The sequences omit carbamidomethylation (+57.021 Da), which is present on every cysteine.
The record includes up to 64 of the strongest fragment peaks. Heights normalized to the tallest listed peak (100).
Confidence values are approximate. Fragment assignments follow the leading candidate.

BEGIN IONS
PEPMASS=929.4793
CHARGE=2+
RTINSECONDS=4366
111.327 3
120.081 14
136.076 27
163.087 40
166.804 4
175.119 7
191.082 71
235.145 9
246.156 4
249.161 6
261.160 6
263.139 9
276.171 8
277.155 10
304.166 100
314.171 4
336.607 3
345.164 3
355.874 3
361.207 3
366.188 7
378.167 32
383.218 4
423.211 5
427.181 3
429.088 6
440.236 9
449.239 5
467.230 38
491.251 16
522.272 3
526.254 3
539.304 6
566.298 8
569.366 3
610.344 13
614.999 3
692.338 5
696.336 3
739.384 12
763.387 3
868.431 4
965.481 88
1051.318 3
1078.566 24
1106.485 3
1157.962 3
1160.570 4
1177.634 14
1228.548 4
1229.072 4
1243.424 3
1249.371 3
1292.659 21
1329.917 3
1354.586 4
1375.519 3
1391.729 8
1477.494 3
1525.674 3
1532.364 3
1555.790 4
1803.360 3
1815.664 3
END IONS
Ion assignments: y1 +R = 175.119 | y2 +A = 246.156 | y3 +H = 383.218 | y4 +G = 440.236 | y5 +V = 539.304 | y6 +A = 610.344 | y7 +E = 739.384 | y8 +E = 868.431 | y9 +P = 965.481 | y10 +L = 1078.566 | y11 +V = 1177.634 | y12 +D = 1292.659 | y13 +V = 1391.729 | b1 +(carb)-F = 191.082 | b2 +I = 304.166 | b3 +Y = 467.230 | b4 +V = 566.298 | y3-NH3 = 366.188 | y4-NH3 = 423.211 | a1 = 163.087 | a2 = 276.171 | internal-YV-CO = 235.145 | internal-IY-CO = 249.161 | internal-YV = 263.139 | internal-IY = 277.155 | internal-VDV = 314.171 | internal-YVD = 378.167 | internal-PEEA = 427.181 | internal-IYVD = 491.251 | internal-PEEAV = 526.254 | imm(F) = 120.081 | imm(Y) = 136.076
Top hit: (carb)-FIYVDVLPEEAVGHAR, 99%
PTMs: carbamylation on the N-terminus; Elemental formula: C85H128N22O25; Calculated mass: 1856.9421 Da; Error: +1.0 ppm; Taxon: Homo sapiens; Order not fixed by the main ion series: none

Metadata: Sample origin: Homo sapiens. Recorded for this sample: clinical group: histologically normal; time: adult; material: CD4+ T cells; extract: basic reversed-phase peptide fractionation; method: basic reversed-phase fractionation, LTQ Orbitrap Velos; fraction: 22. Digestion protease: trypsin. Fragmentation was carried out by HCD.